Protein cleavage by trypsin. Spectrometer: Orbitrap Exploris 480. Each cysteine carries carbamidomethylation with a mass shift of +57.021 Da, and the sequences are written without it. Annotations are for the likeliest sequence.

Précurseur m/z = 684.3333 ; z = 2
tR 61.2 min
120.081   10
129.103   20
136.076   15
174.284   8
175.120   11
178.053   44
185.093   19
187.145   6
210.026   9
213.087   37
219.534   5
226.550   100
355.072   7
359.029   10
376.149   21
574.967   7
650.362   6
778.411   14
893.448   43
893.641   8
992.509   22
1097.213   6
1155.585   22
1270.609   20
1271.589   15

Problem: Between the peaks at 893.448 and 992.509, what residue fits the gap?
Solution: A residue mass of 99.068, that of valine (V), matches the observed gap of 99.061.

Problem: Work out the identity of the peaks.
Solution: y1 +R (175.120) | y5 (650.362) | y6 +Q (778.411) | y7 +D (893.448) | y8 +V (992.509) | y9 +Y (1155.585) | y10 +D (1270.609) | b2 +PD (213.087) | b3 +Y (376.149) | a2 (185.093) | Imm-F (120.081) | Imm-Y (136.076)

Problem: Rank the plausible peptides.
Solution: PDYVDQNFLTR, confident, 99%

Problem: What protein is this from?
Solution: Alpha-L-rhamnosidase six-hairpin glycosidase domain-containing protein (FOMPIDRAFT_145400, S8DQD7, Fomitopsis schrenkii), residues 192 to 202.

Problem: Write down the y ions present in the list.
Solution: y1, y5, y6, y7, y8, y9 and y10.